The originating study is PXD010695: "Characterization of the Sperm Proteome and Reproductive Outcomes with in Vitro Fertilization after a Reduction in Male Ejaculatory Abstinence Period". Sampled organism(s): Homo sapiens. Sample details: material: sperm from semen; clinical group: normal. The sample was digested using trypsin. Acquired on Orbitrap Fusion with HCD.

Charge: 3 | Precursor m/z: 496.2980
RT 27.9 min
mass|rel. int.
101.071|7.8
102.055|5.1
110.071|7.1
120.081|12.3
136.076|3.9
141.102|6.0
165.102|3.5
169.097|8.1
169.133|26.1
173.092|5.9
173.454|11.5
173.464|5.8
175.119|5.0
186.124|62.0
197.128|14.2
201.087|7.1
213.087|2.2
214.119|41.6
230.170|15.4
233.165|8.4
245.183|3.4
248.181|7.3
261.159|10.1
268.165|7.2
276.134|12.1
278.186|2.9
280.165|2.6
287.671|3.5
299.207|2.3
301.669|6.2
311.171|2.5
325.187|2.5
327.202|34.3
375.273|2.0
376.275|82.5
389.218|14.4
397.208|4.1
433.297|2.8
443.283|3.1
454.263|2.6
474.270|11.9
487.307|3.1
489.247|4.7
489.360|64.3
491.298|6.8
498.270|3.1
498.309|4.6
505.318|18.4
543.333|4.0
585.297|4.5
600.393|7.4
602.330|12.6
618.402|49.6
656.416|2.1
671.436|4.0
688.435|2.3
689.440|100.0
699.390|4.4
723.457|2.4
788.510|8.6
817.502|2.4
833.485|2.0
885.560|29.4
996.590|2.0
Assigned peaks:
mz,ion
376.275,y1 +K(+229.16)
489.360,y2 +L
245.183,y2^2
618.402,y3 +E
689.440,y4 +A
788.510,y5 +V
885.560,y6 +P
443.283,y6^2
214.119,b2 +NV
327.202,b3 +I
474.270,b4 +F
602.330,b5 +Q
600.393,y3-H2O
996.590,y7-NH3
498.309,y7-H2O^2
186.124,a2
299.207,a3
169.133,internal PV-CO
173.092,internal AE-CO
197.128,internal PV
201.087,internal AE
233.165,internal IF-CO
261.159,internal IF
268.165,internal PVA
276.134,internal FQ
325.187,internal QPV
389.218,internal IFQ
397.208,internal PVAE
101.071,Imm-Q
102.055,Imm-E
120.081,Imm-F
230.170,whole tag
Peptide: NVIFQPVAELK(+229.16) - secure, 99%
Modifications: a TMT 6/10/11-plex tag on K11; Formula: C67[13C]4H116N15[15N]O18; Theoretical neutral mass: 1485.8758 Da; Precursor mass error: -2.4 ppm; Explained intensity: 82%; Cleavages seen: 9 of 10; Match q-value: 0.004; Taxon: Homo sapiens; Observed mass: 1485.872 Da; Order taken from the database: N1-V2